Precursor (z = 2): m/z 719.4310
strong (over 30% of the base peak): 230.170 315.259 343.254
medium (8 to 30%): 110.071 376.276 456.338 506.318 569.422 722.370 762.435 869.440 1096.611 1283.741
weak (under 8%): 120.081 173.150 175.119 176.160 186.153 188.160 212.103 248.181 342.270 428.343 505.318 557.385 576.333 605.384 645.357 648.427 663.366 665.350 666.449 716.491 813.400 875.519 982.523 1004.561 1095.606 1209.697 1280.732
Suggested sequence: [+229.1629]-ILLFGC[+57.0215]EK[+229.1629] [0.99]
Calculated mass: 1436.8467 Da; Precursor error: +0.5 ppm; Matched intensity: 67%; Bonds covered: 7 of 7; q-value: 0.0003; From protein: Golgin subfamily A member 4 (GOLGA4, Q13439); Position in protein: 1080-1087; Precursor neutral mass: 1436.847 Da
Peaks accounted for: immonium F 120.08; intact tag 230.17; a1 315.26; b1 343.25; y1 376.28; a2 428.34; b2 456.34; y2 505.32; b3 569.42; y3 665.35; b4 716.49; y4 722.37; y5 869.44; y6 982.52; y7 1095.61

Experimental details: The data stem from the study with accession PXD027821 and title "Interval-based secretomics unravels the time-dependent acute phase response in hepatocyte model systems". The sample comes from Homo sapiens. The sample was digested using trypsin. Source instrument: Q Exactive.